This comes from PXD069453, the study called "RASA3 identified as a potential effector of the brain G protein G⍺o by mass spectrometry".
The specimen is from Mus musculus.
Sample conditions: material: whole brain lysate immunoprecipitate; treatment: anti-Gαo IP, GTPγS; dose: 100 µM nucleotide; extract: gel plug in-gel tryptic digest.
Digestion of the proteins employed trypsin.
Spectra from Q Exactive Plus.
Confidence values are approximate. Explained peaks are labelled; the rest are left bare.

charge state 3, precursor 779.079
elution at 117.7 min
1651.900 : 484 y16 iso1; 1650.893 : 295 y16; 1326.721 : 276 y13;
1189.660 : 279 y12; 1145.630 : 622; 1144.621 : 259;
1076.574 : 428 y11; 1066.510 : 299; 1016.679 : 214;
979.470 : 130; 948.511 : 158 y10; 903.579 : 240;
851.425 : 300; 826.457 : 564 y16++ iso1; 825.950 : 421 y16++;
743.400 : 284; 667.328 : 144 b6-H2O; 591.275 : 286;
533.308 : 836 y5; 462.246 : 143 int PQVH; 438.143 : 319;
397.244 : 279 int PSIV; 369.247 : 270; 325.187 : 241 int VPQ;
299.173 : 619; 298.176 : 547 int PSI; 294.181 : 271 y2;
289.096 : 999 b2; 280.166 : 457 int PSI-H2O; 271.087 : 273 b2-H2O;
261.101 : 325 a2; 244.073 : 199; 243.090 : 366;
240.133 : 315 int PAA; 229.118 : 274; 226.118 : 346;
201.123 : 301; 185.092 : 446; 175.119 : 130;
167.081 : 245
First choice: QC(+57.02)PSIVPQVHIQAATATPAAFK, 0.90
Elemental formula: C104H167N29O30S
Calculated mass: 2334.2154 Da
Bonds covered: 8 of 21
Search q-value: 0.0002
Precursor neutral mass: 2334.215 Da
Residues whose order the peaks leave open: Q1-C2, P3-V6, P7-V9, A13-T17, P18-A20, F21-K22